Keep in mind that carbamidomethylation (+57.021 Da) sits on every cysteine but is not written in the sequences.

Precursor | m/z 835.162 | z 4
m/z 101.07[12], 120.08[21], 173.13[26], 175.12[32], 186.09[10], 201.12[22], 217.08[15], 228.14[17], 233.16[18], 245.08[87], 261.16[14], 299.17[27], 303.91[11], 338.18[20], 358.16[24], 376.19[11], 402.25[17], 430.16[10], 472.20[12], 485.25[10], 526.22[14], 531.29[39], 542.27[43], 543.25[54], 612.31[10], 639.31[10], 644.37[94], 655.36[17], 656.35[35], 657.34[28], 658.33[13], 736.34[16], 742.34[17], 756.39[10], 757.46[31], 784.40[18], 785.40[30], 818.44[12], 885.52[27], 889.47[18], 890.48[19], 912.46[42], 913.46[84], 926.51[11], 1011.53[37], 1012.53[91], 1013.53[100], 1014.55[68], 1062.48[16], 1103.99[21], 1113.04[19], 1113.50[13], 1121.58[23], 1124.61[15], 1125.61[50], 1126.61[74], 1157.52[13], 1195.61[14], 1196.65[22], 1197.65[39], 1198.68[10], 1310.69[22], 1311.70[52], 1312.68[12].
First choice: SIIFEEHMDKINSCFSANTVEQIIENLR
Assignment confidence: high, 90%
Molecular formula: C144H229N39O48S2
Bond coverage: 11 of 27
Protein's organism: Mus musculus
Stretches of unproven order: S1-I2, I3-M8, D9-N18, N26-L27
Assigned peaks: Q immonium = 101.07; F immonium = 120.08; a2+ = 173.13; y1+ = 175.12; b2+ = 201.12; y3+ = 402.25; y4+ = 531.29; y5+ = 644.37; y11-NH3++ = 656.35; b19+++ = 742.34; y6+ = 757.46; y20+++ = 784.40; y7+ = 885.52; y8+ = 1014.55; b18++ = 1062.48; b19-H2O++ = 1103.99; y10-NH3+ = 1197.65; y11-H2O+ = 1310.69; y11-NH3+ = 1311.70
Probably mixed in: DEINALVQELGFYR/2 at m/z 833.93, with b2+ = 245.08; y2+ = 338.18; b3+ = 358.16; b4+ = 472.20; y3+ = 485.25; y4+ = 542.27; y5+ = 655.36; y7+ = 912.46; y8+ = 1011.53; y9+ = 1124.61

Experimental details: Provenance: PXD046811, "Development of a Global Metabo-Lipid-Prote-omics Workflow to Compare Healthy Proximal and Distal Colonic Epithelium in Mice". The sample was taken from Mus musculus. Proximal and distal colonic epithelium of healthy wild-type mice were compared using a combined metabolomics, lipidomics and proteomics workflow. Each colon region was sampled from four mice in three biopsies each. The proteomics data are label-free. Conditions of this sample: genotype: wild type; health: healthy. enzyme=trypsin. Instrument: Q Exactive HF-X (fragmentation by HCD).